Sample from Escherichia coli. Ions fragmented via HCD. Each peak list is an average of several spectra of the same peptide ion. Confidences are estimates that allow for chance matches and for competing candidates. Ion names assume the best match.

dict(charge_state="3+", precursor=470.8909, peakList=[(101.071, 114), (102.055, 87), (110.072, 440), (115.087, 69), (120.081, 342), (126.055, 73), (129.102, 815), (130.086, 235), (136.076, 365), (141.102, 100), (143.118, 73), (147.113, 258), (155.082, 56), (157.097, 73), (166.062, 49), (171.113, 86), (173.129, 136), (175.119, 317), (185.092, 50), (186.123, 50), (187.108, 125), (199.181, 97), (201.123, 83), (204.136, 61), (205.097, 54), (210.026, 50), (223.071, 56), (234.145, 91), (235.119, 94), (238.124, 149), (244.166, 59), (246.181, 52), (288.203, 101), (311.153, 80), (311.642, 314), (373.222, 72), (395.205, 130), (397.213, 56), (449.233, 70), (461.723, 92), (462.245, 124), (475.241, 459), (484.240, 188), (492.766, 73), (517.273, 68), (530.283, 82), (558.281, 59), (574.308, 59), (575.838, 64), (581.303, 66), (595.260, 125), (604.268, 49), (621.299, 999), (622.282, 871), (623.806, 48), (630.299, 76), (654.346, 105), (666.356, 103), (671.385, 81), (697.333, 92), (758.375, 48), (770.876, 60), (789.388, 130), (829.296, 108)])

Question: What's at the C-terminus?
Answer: Arginine, i.e. R.

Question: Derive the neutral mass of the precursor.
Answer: 1409.651 Da. Working: subtract the proton mass 1.00728 from the m/z, then multiply by 3.

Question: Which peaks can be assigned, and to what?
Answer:
immonium E 102.055
immonium F 120.081
y1+ 175.119
int(FG) 205.097
b4++ 238.124
y5++ 311.153
b5++ 311.642
y3+ 395.205
b4+ 475.241
b5-CH4SO+ 558.281
b5-H2O+ 604.268
y5+ 621.299
b5+ 622.282
y7+ 789.388

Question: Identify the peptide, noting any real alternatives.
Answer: RNFGM(ox)PAPEGYR
Confidence: very high
Not ruled out: none

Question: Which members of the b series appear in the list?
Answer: b4 and b5.

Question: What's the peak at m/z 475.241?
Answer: Identity of m/z 475.241: b4+ - the first 4 residues (RNFG), charge 1+.

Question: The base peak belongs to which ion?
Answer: m/z 621.299 corresponds to y5+, i.e. the last 5 residues (PEGYR), charge 1+.